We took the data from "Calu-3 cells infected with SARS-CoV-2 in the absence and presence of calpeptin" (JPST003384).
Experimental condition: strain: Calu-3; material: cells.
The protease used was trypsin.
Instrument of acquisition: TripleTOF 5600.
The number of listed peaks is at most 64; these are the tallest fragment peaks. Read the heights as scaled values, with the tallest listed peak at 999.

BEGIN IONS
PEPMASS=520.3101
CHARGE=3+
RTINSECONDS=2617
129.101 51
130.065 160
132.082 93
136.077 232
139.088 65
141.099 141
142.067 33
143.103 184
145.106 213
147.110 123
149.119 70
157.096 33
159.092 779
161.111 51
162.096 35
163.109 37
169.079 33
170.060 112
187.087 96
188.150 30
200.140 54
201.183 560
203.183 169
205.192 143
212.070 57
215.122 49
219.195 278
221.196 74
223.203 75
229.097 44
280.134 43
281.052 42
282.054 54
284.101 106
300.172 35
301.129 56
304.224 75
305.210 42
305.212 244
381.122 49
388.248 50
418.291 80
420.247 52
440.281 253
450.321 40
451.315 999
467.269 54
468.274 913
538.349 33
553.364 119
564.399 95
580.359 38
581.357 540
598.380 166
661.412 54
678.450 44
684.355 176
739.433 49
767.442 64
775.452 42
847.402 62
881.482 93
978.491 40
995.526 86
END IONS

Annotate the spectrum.
451.315 → y1 +K(itraq8)
564.399 → y2 +I
678.450 → y3 +N
468.274 → b1 +(itraq8)-Y
581.357 → b2 +L
767.442 → b3 +W
881.482 → b4 +N
995.526 → b5 +N
661.412 → y3-NH3
775.452 → y4-NH3
978.491 → b5-NH3
440.281 → a1
553.364 → a2
739.433 → a3
300.172 → int LW
301.129 → int WN
136.077 → Imm-Y
159.092 → Imm-W
305.212 → intact tag

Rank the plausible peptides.
(itraq8)-YLWNNIK(itraq8) (confidence 0.99)

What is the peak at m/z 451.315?
m/z 451.315 is identified as y1, representing the last residue (K), charge 1+.

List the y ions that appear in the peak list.
y1, y2 and y3.

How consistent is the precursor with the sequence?
Theoretical m/z = 520.3116, thus error = -2.8 ppm.